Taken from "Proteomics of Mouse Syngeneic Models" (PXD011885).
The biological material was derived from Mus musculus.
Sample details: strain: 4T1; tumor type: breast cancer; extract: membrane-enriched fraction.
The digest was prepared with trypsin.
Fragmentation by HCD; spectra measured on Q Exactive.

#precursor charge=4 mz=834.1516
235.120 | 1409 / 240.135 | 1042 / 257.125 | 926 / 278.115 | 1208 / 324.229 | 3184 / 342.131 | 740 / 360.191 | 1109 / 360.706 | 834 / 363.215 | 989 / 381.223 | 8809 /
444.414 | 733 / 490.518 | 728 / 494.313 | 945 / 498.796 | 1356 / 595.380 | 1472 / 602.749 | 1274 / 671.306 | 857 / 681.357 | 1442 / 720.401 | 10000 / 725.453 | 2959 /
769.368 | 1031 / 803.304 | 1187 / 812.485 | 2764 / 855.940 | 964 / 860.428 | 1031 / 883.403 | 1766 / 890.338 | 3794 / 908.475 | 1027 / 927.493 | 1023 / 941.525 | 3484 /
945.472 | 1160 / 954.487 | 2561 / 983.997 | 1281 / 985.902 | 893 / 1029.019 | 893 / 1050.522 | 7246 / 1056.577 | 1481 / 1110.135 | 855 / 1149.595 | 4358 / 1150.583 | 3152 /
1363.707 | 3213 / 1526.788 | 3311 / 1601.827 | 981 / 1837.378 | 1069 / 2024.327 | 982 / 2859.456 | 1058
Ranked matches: {"VSATDADDDVNTYNAAIAYTIVSQDPELPHK": "90%"}
Modified residues: none
Formula: C144H221N37O54
Theoretical neutral mass: 3332.5685 Da
Mass error: +2.6 ppm
Protein's organism: Mus musculus
Measured neutral mass: 3332.577 Da
Order not fixed by the main ion series: V1-D9, V10-Y13, N14-A16, I17-A18, T20-I21, S23-D25, P26-E27, P29-K31
Fragment assignments: 381.223 y3, 494.313 y4, 720.401 y6, 360.706 y6 2+, 1050.522 y9, 1149.595 y10, 1363.707 y12, 1526.788 y13, 855.940 y15 2+, 983.997 y18 2+, 890.338 b9, 363.215 y3-H2O, 945.472 y8-H2O, 240.135 b3-H2O, 235.120 internal PH, 257.125 internal NAA, 278.115 internal YN, 342.131 internal DPE